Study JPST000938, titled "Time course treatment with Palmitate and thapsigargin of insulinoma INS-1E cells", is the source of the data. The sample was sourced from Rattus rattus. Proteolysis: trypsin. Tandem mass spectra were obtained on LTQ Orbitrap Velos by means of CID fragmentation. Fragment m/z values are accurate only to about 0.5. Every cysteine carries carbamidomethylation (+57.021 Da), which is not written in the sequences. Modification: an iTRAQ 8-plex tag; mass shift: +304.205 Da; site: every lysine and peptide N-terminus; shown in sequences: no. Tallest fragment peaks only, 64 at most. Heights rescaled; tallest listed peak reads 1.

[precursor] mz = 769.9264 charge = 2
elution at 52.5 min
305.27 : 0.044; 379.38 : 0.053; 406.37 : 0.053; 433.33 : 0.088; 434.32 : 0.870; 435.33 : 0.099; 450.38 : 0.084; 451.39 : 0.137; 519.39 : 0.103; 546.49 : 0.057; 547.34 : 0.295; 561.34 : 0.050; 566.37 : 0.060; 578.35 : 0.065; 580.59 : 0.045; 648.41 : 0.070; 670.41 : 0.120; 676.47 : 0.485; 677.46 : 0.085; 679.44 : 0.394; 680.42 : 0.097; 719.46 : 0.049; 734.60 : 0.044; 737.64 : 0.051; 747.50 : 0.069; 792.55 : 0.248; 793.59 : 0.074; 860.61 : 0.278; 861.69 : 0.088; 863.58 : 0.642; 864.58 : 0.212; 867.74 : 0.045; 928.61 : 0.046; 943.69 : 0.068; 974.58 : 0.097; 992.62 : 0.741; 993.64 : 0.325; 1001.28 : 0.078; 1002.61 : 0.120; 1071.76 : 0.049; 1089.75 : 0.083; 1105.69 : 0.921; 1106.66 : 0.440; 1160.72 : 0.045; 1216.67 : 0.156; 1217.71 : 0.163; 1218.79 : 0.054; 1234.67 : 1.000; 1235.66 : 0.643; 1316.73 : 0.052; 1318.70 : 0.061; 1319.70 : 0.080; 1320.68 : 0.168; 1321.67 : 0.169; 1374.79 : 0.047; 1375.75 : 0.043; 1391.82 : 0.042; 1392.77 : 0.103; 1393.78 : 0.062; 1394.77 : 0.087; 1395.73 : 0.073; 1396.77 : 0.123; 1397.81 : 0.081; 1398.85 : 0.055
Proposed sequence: EIEAITQAGFR
Probability: 99%
Theoretical neutral mass: 1537.8407 Da | Precursor error: -1.6 ppm | Intensity explained: 66% | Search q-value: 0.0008 | Residues the ladder does not order: F10-R11
Annotation:
mz,ion
1105.69,y10
434.32,b1
992.62,y9
863.58,y8
676.47,b3
1106.66,y10 M+1
679.44,y6
993.64,y9 M+1
547.34,b2
860.61,b5
792.55,y7
864.58,y8 M+1
1217.71,b9
519.39,a2
435.33,b1 M+1
974.58,y9-18
680.42,y6 M+1
433.33,y4-17
861.69,b5 M+1
677.46,b3 M+1
450.38,y4
1089.75,b7
793.59,y7 M+1
648.41,a3
747.50,b4
943.69,b6-18
578.35,y5
1218.79,b9 M+1
379.38,y3
406.37,a1
561.34,y5-17
1071.76,b7-18
719.46,a4
1160.72,b8
305.27,y2-17